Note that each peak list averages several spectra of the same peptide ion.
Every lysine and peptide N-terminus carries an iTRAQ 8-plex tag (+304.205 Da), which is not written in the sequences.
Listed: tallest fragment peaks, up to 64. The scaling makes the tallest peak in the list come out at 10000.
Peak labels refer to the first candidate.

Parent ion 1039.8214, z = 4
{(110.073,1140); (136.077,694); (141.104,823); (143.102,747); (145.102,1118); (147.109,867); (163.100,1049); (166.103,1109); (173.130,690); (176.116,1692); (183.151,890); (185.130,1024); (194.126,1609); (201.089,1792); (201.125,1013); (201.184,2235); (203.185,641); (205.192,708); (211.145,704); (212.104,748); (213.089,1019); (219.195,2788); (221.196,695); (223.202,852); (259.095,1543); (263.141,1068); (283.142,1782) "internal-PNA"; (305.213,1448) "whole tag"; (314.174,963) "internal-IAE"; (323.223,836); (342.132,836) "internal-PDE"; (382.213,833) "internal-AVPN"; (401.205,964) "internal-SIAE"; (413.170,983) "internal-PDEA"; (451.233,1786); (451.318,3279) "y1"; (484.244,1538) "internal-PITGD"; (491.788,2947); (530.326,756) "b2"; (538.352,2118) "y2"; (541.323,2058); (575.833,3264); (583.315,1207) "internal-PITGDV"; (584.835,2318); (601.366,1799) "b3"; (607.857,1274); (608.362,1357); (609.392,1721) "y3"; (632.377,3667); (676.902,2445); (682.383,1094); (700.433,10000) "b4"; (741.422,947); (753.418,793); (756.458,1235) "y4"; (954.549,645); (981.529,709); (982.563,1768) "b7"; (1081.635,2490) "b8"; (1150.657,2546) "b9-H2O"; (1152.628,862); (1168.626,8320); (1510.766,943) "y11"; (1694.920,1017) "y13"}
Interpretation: PQAVPNAVSIAELVSPITGDVVALDQVPDEAFASK (very likely, 90%)
Molecular formula: C172[13C]14H303N45[15N]2O59
Theoretical neutral mass: 4155.2565 Da
Explained intensity: 38%
Taxon: Escherichia coli

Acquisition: Sample species: Escherichia coli. Fragmentation by HCD.